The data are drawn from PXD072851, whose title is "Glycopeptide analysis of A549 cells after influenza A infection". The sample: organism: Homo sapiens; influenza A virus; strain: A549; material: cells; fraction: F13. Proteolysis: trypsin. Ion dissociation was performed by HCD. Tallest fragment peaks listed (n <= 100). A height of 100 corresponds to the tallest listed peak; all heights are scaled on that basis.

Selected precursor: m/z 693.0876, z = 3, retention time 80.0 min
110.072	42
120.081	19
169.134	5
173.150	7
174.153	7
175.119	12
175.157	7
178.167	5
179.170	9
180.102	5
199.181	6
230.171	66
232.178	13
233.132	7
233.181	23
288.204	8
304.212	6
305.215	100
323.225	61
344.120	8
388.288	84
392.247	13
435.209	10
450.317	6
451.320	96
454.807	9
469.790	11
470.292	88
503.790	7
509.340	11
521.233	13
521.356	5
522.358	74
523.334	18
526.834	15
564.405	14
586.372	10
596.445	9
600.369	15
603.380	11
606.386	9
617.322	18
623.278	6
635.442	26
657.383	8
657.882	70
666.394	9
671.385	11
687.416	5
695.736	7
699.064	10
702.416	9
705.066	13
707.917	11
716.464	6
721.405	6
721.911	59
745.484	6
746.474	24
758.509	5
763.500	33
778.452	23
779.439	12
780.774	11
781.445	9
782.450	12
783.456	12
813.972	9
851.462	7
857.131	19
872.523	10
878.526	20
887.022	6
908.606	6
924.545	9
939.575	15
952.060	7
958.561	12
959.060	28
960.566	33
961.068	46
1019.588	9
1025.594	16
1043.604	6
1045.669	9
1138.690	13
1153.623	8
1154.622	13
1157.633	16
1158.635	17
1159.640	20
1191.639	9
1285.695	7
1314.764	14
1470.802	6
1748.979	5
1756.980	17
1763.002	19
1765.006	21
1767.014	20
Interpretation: [TMTpro]-SK[TMTpro]DIFDQLAK[TMTpro]
Confidence: 0.99
Modified residues: a TMTpro tag on the N-terminus, a TMTpro tag on K2 and a TMTpro tag on K10
Protein match: DNA replication licensing factor MCM3 (MCM3, P25205)
Location: 292-301
Species: Homo sapiens
Order not fixed by the main ion series: K2-D3
Interpreted peaks:
y1 451.320
y2 522.358
y3 635.442
y4 763.500
y5 878.526
y6 1025.594
y7 1138.690
b1 392.247
b3 939.575
b3 2+ 470.292
b4 2+ 526.834
b5 2+ 600.369
b6 1314.764
b6 2+ 657.882
b7 2+ 721.911
b8 2+ 778.452
b9 2+ 813.972
y4-NH3 746.474
p-NH3 3+ 687.416
imm(F) 120.081
whole tag 305.215